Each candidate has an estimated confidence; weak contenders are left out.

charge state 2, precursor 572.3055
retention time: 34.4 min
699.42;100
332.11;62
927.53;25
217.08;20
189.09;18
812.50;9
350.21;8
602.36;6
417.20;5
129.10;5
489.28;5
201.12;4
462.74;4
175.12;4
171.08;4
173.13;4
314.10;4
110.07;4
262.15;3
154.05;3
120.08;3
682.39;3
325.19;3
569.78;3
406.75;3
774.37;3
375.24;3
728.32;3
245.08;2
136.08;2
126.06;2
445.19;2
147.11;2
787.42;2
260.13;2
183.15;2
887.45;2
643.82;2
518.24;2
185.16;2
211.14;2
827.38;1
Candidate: SEDIPLNLSR (toss-up); else SEDLPLNISR (toss-up)
Marked peaks (top candidate): y1 +R at 175.12, y2 +S at 262.15, y3 +L at 375.24, y4 +N at 489.28, y5 +L at 602.36, y6 +P at 699.42, y6++ at 350.21, y7 +I at 812.50, y7++ at 406.75, y8 +D at 927.53, b2 +SE at 217.08, b3 +D at 332.11, b4 +I at 445.19, y6-NH3 at 682.39, b3-H2O at 314.10, a2 at 189.09, a4 at 417.20, int(LS-CO) at 173.13, int(IP-CO) at 183.15, int(LS) at 201.12, int(IP) at 211.14, int(ED) at 245.08, int(PLN) at 325.19

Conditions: Sampled organism(s): Homo sapiens. The experiment used HCD for fragmentation.